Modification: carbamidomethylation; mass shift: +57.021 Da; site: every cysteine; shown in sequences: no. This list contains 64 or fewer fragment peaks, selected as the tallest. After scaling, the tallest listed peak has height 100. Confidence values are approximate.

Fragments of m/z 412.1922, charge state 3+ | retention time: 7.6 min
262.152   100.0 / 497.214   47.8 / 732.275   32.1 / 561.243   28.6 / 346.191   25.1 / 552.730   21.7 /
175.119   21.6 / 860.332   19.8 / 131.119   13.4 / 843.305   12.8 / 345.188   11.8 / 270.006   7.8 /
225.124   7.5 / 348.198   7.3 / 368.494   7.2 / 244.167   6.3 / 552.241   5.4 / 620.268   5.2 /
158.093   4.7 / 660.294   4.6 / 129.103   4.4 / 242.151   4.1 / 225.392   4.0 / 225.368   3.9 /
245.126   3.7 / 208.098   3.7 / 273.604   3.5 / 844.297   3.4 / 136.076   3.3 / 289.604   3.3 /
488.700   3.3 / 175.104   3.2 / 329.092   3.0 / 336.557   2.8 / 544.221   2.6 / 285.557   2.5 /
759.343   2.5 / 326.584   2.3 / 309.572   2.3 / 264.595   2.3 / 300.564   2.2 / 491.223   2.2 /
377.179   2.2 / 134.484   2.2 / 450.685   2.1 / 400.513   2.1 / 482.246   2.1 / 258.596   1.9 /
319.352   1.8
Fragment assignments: 175.119 -> y1+ +R; 262.152 -> y2+ +S; 377.179 -> y3+ +D; 491.223 -> y4+ +N; 620.268 -> y5+ +E; 497.214 -> y8++ +GCR; 561.243 -> y9++ +Q; 242.151 -> b2+ +LQ; 158.093 -> y1-NH3+; 245.126 -> y2-NH3+; 759.343 -> y6-NH3+; 488.700 -> y8-NH3++; 552.241 -> y9-H2O++; 552.730 -> y9-NH3++; 225.124 -> b2-NH3+
Possible peptides:
* LQGCRENDSR	99%
Mods: only the fixed ones; Theoretical neutral mass: 1233.5520 Da; Bonds covered: 7 of 9; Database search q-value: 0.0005; Source protein: Polypeptide N-acetylgalactosaminyltransferase 2 (GALNT2, Q10471); Measured neutral mass: 1233.555 Da

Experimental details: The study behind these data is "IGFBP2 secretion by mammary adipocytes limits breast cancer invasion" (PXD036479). The sample derives from Homo sapiens. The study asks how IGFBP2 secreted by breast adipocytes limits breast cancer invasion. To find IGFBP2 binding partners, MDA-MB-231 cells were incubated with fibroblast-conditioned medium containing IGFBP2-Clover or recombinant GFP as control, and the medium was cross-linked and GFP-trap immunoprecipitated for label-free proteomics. Sample conditions: material: conditioned medium; extract: GFP-trap immunoprecipitation after DTBP cross-linking. Digestion enzyme: trypsin. Note that the data were acquired on Q Exactive HF with HCD fragmentation.